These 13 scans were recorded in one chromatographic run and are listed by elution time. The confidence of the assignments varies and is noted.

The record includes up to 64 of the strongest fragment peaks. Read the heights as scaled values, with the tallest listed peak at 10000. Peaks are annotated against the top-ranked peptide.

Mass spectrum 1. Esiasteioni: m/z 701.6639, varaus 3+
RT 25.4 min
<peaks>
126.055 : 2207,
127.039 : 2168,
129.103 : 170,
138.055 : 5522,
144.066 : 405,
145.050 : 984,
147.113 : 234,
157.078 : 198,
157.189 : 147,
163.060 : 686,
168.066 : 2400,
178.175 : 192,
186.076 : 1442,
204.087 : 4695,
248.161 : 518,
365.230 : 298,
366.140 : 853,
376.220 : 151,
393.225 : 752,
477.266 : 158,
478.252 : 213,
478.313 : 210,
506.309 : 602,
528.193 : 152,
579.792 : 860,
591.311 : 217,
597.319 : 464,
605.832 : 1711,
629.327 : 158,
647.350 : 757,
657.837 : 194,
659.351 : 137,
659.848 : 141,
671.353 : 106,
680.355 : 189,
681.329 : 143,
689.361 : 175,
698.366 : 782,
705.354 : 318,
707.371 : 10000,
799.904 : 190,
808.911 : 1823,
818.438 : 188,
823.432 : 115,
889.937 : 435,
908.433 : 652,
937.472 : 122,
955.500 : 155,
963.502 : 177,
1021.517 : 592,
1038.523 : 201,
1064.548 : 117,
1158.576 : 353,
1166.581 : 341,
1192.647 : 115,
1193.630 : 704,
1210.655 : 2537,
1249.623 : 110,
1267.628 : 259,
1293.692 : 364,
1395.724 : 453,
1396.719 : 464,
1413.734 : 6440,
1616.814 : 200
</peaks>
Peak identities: 147.113: y1 +K, 248.161: y2 +T, 376.220: y3 +Q, 477.266: y4 +T, 591.311: y5 +N, 705.354: y6 +N, 818.438: y7 +I, 955.500: y8 +H, 478.252: y8^2+, 393.225: b4, 506.309: b5 +I, 963.502: b9, 1064.548: b10 +T, 129.103: a2, 365.230: a4, 478.313: a5, 138.055: HexNAc fragment, 144.066: HexNAc fragment, 168.066: HexNAc-2H2O, 186.076: HexNAc-H2O, 204.087: HexNAc, 366.140: HexHexNAc, 528.193: Hex2HexNAc, 605.832: Y0^2+, 707.371: Y1^2+, 808.911: Y2^2+, 889.937: Y3^2+, 1210.655: Y0, 1413.734: Y1, 1616.814: Y2
Possible sequences:
- VGVHIN[Glycan:HexNAc2Hex3]NTQTK [90%]

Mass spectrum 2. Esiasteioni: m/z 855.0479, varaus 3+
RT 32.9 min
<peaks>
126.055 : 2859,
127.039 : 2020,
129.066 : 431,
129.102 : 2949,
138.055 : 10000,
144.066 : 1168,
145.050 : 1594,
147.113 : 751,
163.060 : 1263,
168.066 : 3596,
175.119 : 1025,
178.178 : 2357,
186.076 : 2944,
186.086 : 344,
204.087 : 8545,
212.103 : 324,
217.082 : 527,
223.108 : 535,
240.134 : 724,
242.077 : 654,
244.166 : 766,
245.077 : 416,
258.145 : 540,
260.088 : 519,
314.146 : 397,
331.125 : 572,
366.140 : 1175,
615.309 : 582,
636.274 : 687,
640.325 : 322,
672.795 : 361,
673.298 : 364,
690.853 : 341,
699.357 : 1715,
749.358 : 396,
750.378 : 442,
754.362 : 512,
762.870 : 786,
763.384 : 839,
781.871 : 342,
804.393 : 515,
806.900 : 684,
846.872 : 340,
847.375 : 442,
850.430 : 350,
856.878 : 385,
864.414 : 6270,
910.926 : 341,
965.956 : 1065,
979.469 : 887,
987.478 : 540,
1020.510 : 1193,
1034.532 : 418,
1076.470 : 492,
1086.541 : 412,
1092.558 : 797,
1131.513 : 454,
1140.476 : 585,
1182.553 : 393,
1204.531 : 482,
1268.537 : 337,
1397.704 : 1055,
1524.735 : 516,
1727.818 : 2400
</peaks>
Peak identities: 175.119: y1 +R, 260.088: b3 +DSG, 331.125: b4 +A, 636.274: b7 +PAH, 749.358: b8 +L, 242.077: b3-H2O, 138.055: HexNAc fragment, 144.066: HexNAc fragment, 168.066: HexNAc-2H2O, 186.076: HexNAc-H2O, 204.087: HexNAc, 366.140: HexHexNAc, 762.870: Y0^2+, 864.414: Y1^2+, 965.956: Y2^2+, 1524.735: Y0, 1727.818: Y1, 129.066: int. GA, 186.086: int. NA, 217.082: int. ES, 240.134: int. APA
Possible sequences:
- DSGAPAHLESN[Glycan:HexNAc2Hex3Fuc1]ATVR [90%]

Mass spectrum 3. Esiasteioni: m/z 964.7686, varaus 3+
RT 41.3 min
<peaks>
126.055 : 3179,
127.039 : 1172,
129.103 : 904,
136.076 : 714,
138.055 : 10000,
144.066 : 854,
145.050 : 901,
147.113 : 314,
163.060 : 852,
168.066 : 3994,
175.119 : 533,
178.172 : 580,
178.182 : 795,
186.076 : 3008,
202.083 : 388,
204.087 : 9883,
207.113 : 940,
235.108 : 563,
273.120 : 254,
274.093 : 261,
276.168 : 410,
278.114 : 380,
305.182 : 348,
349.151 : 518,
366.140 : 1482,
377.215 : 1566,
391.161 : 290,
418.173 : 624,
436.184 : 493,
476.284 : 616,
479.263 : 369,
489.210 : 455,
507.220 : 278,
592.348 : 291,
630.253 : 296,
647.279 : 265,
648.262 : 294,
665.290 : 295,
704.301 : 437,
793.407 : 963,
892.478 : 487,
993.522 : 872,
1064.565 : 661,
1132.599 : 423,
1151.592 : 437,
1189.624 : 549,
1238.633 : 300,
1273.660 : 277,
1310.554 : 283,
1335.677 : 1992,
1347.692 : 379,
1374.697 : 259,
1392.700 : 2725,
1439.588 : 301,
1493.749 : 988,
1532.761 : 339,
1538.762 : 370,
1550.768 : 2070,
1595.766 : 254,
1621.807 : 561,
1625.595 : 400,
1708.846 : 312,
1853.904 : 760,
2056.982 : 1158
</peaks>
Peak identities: 175.119: y1 +R, 276.168: y2 +T, 377.215: y3 +T, 476.284: y4 +V, 1132.599: y11, 1189.624: y12 +G, 1347.692: y14 +GT, 235.108: b2 +AY, 349.151: b3 +N, 436.184: b4 +S, 507.220: b5 +A, 665.290: b7 +GT, 418.173: b4-H2O, 489.210: b5-H2O, 647.279: b7-H2O, 648.262: b7-NH3, 704.301: b8-H2O, 207.113: a2, 138.055: HexNAc fragment, 144.066: HexNAc fragment, 168.066: HexNAc-2H2O, 186.076: HexNAc-H2O, 204.087: HexNAc, 366.140: HexHexNAc, 1853.904: Y0, 2056.982: Y1, 202.083: int. NS, 273.120: int. NSA, 278.114: int. YN, 136.076: immonium Y
Possible sequences:
- AYNSAGTGPSSATVNVTTR carrying about 1038 Da of N-glycan of unsettled composition [90%]

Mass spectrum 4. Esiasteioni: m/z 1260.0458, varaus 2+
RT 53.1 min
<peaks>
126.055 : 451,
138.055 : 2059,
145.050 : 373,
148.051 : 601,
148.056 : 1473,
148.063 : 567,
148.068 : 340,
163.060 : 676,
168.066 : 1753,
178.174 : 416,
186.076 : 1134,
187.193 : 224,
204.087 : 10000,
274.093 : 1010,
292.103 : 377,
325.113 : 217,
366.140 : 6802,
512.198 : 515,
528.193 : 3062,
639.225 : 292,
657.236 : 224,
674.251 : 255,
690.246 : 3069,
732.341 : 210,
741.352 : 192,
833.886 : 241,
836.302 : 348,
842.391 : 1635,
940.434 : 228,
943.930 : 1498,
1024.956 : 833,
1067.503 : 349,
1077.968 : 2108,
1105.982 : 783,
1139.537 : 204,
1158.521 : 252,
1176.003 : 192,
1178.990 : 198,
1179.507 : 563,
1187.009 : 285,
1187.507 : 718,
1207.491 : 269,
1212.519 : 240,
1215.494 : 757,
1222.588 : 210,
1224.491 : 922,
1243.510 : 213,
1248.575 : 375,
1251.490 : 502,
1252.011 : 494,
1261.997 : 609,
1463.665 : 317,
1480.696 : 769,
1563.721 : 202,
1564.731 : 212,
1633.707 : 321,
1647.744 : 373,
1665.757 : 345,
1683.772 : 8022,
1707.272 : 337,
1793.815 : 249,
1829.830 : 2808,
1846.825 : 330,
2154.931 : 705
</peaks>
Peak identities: nothing assigned
Possible sequences: no peptide assigned

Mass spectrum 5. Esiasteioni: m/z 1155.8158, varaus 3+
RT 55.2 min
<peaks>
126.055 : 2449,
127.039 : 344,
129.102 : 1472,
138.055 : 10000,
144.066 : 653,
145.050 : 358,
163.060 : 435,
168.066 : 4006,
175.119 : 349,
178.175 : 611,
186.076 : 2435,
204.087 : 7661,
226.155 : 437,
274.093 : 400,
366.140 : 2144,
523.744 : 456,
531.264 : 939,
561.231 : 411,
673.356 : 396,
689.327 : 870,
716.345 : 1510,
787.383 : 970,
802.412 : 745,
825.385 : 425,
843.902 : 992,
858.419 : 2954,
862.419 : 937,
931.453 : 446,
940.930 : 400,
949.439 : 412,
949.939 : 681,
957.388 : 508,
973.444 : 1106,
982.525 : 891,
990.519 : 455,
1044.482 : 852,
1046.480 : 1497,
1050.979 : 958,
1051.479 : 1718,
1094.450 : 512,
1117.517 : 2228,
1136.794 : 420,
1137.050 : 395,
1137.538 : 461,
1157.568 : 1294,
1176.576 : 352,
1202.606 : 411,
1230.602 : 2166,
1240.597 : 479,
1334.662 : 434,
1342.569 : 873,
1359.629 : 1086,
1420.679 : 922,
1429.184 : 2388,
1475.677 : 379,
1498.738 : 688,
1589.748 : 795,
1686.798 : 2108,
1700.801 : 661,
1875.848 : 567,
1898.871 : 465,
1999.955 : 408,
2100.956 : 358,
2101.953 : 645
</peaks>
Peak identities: nothing assigned
Possible sequences: no peptide assigned

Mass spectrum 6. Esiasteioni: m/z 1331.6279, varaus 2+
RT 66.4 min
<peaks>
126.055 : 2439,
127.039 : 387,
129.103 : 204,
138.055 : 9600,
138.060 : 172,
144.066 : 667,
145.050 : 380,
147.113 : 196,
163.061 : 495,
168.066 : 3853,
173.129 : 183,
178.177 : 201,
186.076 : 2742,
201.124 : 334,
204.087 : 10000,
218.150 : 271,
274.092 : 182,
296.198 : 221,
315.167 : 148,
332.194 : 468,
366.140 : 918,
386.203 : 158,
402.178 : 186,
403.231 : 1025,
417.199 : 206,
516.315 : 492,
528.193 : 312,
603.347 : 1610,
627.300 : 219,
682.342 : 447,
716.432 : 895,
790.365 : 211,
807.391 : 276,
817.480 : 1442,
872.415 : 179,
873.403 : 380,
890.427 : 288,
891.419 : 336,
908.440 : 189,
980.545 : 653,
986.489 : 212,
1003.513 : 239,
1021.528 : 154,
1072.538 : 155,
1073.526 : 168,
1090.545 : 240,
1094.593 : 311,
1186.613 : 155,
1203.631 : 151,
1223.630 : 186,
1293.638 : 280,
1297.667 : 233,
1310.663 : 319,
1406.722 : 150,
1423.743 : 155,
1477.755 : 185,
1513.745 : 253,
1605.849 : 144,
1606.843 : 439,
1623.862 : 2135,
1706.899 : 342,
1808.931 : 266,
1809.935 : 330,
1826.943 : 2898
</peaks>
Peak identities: 147.113: y1 +K, 218.150: y2 +A, 332.194: y3 +N, 403.231: y4 +A, 516.315: y5 +I, 603.347: y6 +S, 716.432: y7 +L, 817.480: y8 +T, 980.545: y9 +Y, 1094.593: y10 +N, 1223.630: y11 +E, 1310.663: y12 +S, 1423.743: y13 +L, 201.124: b2 +LS, 807.391: b7, 908.440: b8 +T, 1021.528: b9 +L, 1406.722: b13, 1477.755: b14 +A, 129.103: y1-H2O, 315.167: y3-NH3, 386.203: y4-NH3, 1293.638: y12-NH3, 296.198: b3-H2O, 627.300: b6-NH3, 790.365: b7-NH3, 890.427: b8-H2O, 891.419: b8-NH3, 1003.513: b9-H2O, 1090.545: b10-H2O, 1203.631: b11-H2O, 173.129: a2, 138.055: HexNAc fragment, 144.066: HexNAc fragment, 168.066: HexNAc-2H2O, 186.076: HexNAc-H2O, 204.087: HexNAc, 366.140: HexHexNAc, 528.193: Hex2HexNAc, 1623.862: Y0, 1826.943: Y1, 417.199: int. SLSE
Possible sequences:
- LSLSEN[Glycan:HexNAc2Hex3Fuc1]YTLSIANAK [90%]

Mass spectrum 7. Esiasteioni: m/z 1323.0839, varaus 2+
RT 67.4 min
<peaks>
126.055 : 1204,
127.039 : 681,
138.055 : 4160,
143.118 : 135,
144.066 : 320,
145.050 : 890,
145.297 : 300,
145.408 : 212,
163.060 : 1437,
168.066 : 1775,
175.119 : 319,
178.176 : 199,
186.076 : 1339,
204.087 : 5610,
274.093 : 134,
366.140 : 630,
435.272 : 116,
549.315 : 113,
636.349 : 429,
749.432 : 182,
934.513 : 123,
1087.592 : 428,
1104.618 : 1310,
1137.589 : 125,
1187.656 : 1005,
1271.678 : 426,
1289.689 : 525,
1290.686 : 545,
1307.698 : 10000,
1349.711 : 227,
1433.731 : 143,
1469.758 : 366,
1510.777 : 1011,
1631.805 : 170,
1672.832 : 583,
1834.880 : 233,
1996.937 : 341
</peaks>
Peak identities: 175.119: y1 +R, 435.272: y3 +FI, 549.315: y4 +N, 636.349: y5 +S, 749.432: y6 +L, 934.513: y8 +AN, 143.118: a2, 138.055: HexNAc fragment, 144.066: HexNAc fragment, 168.066: HexNAc-2H2O, 186.076: HexNAc-H2O, 204.087: HexNAc, 366.140: HexHexNAc, 1104.618: Y0, 1307.698: Y1, 1510.777: Y2, 1672.832: Y3, 1834.880: Y4, 1996.937: Y5
Possible sequences:
- GIAN[Glycan:HexNAc2Hex7]LSNFIR [90%]

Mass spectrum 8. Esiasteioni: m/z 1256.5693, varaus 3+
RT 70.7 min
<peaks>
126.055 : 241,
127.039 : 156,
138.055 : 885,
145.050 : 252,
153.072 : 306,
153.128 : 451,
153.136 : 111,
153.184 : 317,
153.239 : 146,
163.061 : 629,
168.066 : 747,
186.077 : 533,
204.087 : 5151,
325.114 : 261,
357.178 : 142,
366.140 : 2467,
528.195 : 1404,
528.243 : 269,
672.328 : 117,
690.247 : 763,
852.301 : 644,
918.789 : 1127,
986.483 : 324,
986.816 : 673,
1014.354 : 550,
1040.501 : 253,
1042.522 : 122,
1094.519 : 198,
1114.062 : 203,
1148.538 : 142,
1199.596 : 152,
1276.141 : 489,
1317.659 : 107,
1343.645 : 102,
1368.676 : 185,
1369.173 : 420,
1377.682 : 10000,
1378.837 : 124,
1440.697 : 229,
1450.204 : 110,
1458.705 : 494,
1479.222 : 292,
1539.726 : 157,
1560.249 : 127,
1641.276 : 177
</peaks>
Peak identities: nothing assigned
Possible sequences: unidentified

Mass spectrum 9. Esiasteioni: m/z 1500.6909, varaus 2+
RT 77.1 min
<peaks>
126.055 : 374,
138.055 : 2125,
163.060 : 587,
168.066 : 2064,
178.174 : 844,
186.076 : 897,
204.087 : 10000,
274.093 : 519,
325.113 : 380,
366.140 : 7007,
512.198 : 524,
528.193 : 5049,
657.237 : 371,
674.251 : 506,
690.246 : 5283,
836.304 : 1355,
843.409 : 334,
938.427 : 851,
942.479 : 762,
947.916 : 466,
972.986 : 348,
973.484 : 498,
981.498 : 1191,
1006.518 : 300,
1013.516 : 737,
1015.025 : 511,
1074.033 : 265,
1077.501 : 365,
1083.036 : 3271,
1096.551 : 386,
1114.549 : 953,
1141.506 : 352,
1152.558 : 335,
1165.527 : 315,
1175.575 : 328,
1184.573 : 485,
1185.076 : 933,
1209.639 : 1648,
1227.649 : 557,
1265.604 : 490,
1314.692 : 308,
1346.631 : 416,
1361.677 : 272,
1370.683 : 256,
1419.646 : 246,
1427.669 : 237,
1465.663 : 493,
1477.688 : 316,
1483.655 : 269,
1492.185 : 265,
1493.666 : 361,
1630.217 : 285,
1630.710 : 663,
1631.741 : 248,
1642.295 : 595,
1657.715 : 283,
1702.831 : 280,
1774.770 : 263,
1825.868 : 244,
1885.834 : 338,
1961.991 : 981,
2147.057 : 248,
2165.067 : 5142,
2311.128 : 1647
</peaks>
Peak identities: 843.409: b8, 942.479: b9 +V, 1013.516: b10 +A, 1227.649: b12 +TI, 1096.551: b11-H2O, 1209.639: b12-H2O, 138.055: HexNAc fragment, 168.066: HexNAc-2H2O, 186.076: HexNAc-H2O, 204.087: HexNAc, 366.140: HexHexNAc, 512.198: HexHexNAcFuc, 528.193: Hex2HexNAc, 981.498: Y0^2+, 1083.036: Y1^2+, 1184.573: Y2^2+, 1265.604: Y3^2+, 1346.631: Y4^2+, 1427.669: Y5^2+, 1961.991: Y0, 2165.067: Y1, 2311.128: Y1+Fuc, 1185.076: Y2^2+ isotope
Possible sequences:
- DVTVIEGEVATISC[Carbamidomethyl]QVNK with an N-glycan of about 1038 Da, composition not settled [90%]

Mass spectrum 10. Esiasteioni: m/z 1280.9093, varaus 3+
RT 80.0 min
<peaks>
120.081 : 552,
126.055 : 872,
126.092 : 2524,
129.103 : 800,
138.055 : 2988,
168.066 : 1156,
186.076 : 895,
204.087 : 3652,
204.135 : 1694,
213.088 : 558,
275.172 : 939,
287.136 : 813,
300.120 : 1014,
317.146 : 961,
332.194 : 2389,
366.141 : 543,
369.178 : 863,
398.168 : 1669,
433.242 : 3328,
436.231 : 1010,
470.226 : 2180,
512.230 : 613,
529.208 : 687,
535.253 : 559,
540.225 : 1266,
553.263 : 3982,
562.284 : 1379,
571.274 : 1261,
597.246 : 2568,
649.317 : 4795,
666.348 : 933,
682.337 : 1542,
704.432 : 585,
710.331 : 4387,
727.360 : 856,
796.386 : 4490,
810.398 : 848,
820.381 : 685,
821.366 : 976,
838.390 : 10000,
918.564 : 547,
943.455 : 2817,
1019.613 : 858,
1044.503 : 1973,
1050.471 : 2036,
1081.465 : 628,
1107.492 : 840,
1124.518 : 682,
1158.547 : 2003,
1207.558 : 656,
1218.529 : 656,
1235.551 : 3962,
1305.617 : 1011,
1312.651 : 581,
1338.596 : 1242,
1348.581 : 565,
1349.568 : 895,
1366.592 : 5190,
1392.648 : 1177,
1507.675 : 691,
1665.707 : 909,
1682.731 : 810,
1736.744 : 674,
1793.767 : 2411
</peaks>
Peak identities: nothing assigned
Possible sequences: no reliable match

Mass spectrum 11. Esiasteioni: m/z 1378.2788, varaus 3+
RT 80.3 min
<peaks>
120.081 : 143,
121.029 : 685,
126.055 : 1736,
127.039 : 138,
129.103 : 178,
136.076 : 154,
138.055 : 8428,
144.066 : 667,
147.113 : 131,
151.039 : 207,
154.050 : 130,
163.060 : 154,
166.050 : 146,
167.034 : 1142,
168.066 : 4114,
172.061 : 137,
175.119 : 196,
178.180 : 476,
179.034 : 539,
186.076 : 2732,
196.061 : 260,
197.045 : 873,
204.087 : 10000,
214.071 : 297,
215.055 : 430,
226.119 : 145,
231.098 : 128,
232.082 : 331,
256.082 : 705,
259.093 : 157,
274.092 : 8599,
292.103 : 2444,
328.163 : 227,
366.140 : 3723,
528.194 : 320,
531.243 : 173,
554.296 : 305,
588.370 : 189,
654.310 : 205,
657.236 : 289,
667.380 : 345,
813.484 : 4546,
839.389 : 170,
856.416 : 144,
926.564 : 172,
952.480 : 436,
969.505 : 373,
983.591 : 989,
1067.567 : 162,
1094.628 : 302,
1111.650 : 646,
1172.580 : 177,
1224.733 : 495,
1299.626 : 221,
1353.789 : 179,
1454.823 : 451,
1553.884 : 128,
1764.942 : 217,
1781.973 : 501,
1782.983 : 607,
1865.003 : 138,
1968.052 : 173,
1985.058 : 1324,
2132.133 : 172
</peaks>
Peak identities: 147.113: y1 +K, 588.370: y6, 813.484: y9 +PGA, 926.564: y10 +I, 983.591: y11 +G, 1111.650: y12 +Q, 1224.733: y13 +I, 1454.823: y15 +TE, 1553.884: y16 +V, 328.163: b3 +NNV, 856.416: b8, 969.505: b9 +I, 129.103: y1-H2O, 1094.628: y12-NH3, 654.310: b6-NH3, 839.389: b8-NH3, 952.480: b9-NH3, 138.055: HexNAc fragment, 144.066: HexNAc fragment, 168.066: HexNAc-2H2O, 186.076: HexNAc-H2O, 204.087: HexNAc, 366.140: HexHexNAc, 528.194: Hex2HexNAc, 1781.973: Y0, 1985.058: Y1, 226.119: int. PGA, 231.098: int. TE, 1782.983: Y0 isotope
Possible sequences:
- NNVTEIQGIPGAASGLIK with an N-glycan of about 2351 Da, composition not settled [90%]

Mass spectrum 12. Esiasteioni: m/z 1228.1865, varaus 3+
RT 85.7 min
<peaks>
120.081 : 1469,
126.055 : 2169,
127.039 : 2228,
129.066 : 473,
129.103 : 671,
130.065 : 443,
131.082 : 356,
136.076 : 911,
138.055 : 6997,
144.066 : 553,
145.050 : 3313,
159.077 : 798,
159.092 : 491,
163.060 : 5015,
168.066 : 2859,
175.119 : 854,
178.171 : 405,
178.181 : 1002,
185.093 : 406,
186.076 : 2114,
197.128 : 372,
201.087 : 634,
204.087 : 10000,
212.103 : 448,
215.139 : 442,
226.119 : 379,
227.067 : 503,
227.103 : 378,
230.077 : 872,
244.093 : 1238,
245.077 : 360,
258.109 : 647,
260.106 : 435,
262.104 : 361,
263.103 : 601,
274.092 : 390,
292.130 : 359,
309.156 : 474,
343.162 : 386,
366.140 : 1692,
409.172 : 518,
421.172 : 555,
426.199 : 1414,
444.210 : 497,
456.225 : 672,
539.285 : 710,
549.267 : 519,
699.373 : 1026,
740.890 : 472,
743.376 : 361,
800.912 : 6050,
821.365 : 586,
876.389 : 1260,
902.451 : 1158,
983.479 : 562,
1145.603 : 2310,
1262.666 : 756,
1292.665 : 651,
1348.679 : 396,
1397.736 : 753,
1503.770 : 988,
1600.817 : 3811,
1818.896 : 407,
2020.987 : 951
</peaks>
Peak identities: nothing assigned
Possible sequences: unassigned

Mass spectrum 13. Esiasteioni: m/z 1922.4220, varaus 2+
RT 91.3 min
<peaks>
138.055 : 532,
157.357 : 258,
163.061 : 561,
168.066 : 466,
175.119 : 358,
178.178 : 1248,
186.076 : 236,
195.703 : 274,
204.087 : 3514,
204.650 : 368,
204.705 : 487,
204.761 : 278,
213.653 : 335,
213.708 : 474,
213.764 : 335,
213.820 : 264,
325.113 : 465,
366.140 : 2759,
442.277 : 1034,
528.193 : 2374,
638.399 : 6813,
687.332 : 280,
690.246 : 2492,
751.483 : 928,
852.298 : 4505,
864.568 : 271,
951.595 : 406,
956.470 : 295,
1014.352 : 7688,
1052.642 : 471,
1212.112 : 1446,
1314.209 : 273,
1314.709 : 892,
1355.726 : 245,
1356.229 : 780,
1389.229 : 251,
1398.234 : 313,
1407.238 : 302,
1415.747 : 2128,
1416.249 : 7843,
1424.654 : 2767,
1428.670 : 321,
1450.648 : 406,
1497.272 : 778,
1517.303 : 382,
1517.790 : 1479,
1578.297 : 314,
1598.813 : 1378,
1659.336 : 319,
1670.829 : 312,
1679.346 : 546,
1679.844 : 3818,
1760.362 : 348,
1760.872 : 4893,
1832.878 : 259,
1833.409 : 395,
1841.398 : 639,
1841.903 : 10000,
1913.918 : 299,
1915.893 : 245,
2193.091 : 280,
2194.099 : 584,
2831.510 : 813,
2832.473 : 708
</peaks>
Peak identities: 175.119: y1 +R, 442.277: y4 +GPI, 638.399: y6 +PV, 751.483: y7 +L, 864.568: y8 +L, 951.595: y9 +S, 1052.642: y10 +T, 687.332: b8, 956.470: b11-H2O, 138.055: HexNAc fragment, 168.066: HexNAc-2H2O, 186.076: HexNAc-H2O, 204.087: HexNAc, 366.140: HexHexNAc, 528.193: Hex2HexNAc, 1314.209: Y0^2+, 1415.747: Y1^2+, 1679.346: Y4^2+, 1760.362: Y5^2+
Possible sequences:
- SVSVAAGDSTVLN[Glycan:HexNAc2Hex5]C[Carbamidomethyl]TLTSLLPVGPIR [90%]

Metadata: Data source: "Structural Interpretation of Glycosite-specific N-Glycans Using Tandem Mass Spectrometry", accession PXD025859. The protein sample was treated with trypsin for digestion. MS instrument: Orbitrap Fusion Lumos | fragmentation: HCD.